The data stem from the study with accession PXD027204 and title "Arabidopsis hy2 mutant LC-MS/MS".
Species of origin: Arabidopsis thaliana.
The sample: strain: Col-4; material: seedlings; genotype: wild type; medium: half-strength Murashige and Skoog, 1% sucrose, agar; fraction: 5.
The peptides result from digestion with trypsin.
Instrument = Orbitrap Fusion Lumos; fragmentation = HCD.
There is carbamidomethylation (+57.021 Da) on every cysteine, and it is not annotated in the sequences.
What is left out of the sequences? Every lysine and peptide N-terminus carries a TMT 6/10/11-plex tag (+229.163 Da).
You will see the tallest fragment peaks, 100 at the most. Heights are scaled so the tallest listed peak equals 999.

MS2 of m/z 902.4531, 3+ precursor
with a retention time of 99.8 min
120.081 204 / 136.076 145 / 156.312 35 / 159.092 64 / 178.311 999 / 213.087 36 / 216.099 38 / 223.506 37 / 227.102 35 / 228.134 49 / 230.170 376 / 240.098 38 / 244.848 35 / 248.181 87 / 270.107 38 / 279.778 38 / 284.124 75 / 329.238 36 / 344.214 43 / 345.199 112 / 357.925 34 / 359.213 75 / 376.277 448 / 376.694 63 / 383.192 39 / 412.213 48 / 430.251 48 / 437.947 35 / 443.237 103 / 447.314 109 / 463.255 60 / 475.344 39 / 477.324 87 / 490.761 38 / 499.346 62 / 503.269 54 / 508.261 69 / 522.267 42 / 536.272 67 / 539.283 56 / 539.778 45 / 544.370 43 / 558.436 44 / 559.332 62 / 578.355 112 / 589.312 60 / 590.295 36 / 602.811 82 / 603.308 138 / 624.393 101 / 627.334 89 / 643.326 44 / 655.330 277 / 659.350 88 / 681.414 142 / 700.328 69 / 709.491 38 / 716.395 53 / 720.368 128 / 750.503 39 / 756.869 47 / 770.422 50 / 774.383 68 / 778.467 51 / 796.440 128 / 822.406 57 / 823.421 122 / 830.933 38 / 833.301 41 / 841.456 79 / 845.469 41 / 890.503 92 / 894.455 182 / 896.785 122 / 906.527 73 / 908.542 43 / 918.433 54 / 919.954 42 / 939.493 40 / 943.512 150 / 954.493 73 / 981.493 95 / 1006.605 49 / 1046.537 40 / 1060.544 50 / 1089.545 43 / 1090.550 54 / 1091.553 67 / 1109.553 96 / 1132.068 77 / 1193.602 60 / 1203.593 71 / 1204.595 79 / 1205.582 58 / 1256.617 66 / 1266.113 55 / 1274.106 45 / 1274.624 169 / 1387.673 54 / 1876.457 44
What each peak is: imm(F) = 120.081, imm(Y) = 136.076, intact tag = 230.170, b1 = 345.199, y1 = 376.277, y6-H2O 2+ = 463.255, y2 = 477.324, b2 = 508.261, y3 = 624.393, a3 = 627.334, b3 = 655.330, y4 = 681.414, y5 = 796.440, b5 = 823.421, b6 = 894.455, y6 = 943.512, b7 = 981.493, y7-NH3 = 1089.545, y7-NH3 13C = 1090.550, y7-NH3 13C2 = 1091.553, b8 = 1109.553, y8 = 1193.602, b9 = 1256.617
Proposed peptide: DYFPAASQFQQSYFN[+0.9840]GFTK
Estimated confidence: 99%
Alternatives: none close
PTMs: deamidation on N15
Elemental formula: C122[13C]8H179N25[15N]2O36
Mass error: +5.9 ppm
Intensity explained: 37%
Backbone bonds with an ion: 15 of 18
Precursor neutral mass: 2704.337 Da